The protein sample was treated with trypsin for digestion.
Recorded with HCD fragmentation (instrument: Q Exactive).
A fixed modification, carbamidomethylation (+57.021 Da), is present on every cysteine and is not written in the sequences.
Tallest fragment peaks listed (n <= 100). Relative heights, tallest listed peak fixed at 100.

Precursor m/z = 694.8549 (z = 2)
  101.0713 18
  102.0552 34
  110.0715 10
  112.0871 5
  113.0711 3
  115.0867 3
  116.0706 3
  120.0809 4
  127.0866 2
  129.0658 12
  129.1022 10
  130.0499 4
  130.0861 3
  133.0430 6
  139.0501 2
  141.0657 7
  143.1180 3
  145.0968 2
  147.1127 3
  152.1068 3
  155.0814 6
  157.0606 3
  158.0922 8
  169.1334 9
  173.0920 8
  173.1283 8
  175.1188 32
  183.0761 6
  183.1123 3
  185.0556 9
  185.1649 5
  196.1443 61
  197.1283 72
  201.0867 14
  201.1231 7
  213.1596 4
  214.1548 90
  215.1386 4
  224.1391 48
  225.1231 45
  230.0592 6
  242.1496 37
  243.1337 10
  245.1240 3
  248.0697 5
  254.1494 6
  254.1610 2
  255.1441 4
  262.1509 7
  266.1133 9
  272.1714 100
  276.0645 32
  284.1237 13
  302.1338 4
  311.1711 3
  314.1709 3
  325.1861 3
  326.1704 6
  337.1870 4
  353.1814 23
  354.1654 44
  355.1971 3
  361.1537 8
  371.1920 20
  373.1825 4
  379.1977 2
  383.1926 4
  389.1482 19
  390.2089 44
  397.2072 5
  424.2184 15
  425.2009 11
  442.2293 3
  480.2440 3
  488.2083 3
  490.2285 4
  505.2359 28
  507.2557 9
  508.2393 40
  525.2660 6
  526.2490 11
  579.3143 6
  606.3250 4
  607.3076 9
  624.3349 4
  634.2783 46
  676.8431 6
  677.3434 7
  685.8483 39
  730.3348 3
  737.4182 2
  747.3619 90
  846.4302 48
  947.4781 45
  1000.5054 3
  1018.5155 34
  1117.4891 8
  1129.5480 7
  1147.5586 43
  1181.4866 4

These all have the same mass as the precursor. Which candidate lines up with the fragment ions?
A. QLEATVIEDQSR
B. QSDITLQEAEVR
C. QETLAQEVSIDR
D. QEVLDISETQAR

QLEATVIEDQSR (A).

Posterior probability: 99%
Ions assigned:
- y1, 175.1188
- y2, 262.1509
- y3, 390.2089
- y4, 505.2359
- y5, 634.2783
- y6, 747.3619
- y7, 846.4302
- y8, 947.4781
- y9, 1018.5155
- y10, 1147.5586
- b2, 242.1496
- b3, 371.1920
- b4, 442.2293
- y1-NH3, 158.0922
- y2-NH3, 245.1240
- y3-NH3, 373.1825
- y4-NH3, 488.2083
- y6-NH3, 730.3348
- y9-H2O, 1000.5054
- y10-H2O, 1129.5480
- b2-H2O, 224.1391
- b2-NH3, 225.1231
- b3-H2O, 353.1814
- b3-NH3, 354.1654
- b4-H2O, 424.2184
- b4-NH3, 425.2009
- b5-H2O, 525.2660
- b5-NH3, 526.2490
- b6-H2O, 624.3349
- b7-H2O, 737.4182
- a1, 101.0713
- a2, 214.1548
- prec-H2O 2+, 685.8483
- internal-AT-CO, 145.0968
- internal-AT-H2O, 155.0814
- internal-AT, 173.0920
- internal-TV-CO, 173.1283
- internal-EA-H2O, 183.0761
- internal-TV-H2O, 183.1123
- internal-VI-CO, 185.1649
- internal-EA, 201.0867
- internal-TV, 201.1231
- internal-VI, 213.1596
- internal-LE-CO, 215.1386
- internal-LE, 243.1337
- internal-EAT-H2O, 284.1237
- internal-EAT, 302.1338
- internal-LEA, 314.1709
- imm E, 102.0552
- imm R-NH3, 112.0871